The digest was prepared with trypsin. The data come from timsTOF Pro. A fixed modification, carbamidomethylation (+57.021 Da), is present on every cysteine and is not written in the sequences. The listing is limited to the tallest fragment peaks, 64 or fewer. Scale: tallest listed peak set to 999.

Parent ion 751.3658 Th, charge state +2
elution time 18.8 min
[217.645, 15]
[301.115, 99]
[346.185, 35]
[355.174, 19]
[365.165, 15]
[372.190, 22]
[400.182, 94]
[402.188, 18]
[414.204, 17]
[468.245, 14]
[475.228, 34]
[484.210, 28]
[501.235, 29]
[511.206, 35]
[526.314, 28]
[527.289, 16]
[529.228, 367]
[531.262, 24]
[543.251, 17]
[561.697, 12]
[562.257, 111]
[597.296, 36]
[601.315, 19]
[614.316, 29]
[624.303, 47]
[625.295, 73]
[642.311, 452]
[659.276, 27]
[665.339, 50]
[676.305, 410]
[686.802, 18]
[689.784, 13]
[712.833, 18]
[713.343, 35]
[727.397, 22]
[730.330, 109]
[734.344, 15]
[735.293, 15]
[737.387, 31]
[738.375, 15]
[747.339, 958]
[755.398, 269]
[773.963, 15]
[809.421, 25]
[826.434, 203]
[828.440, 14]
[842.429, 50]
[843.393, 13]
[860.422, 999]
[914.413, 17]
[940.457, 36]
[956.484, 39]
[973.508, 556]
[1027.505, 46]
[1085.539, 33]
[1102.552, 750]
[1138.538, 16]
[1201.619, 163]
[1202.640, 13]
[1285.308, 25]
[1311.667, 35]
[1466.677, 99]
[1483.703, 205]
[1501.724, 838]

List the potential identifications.
DGQVEIIANSEGNR
Estimated probability: 99%

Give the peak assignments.
- 346.185: y3
- 475.228: y4
- 562.257: y5
- 676.305: y6
- 747.339: y7
- 860.422: y8
- 973.508: y9
- 1102.552: y10
- 1201.619: y11
- 601.315: y11++
- 665.339: y12++
- 301.115: b3
- 400.182: b4
- 529.228: b5
- 642.311: b6
- 755.398: b7
- 826.434: b8
- 1027.505: b10
- 659.276: y6-NH3
- 365.165: y7-H2O++
- 843.393: y8-NH3
- 956.484: y9-NH3
- 1085.539: y10-NH3
- 1311.667: y12-H2O
- 624.303: b6-H2O
- 737.387: b7-H2O
- 738.375: b7-NH3
- 1138.538: b11-H2O
- 372.190: a4
- 501.235: a5
- 614.316: a6
- 727.397: a7
- 1501.724: parent

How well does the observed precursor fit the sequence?
The expected m/z is 751.3657, making the error +0.1 ppm.

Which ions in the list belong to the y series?
y3, y4, y5, y6, y7, y8, y9, y10, y11 and y12.

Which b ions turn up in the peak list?
b3, b4, b5, b6, b7, b8 and b10.

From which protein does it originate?
Chaperone DnaK (L914_12565, W2N1C1), residues 235 to 248; it is shared, with other genes numbering 4.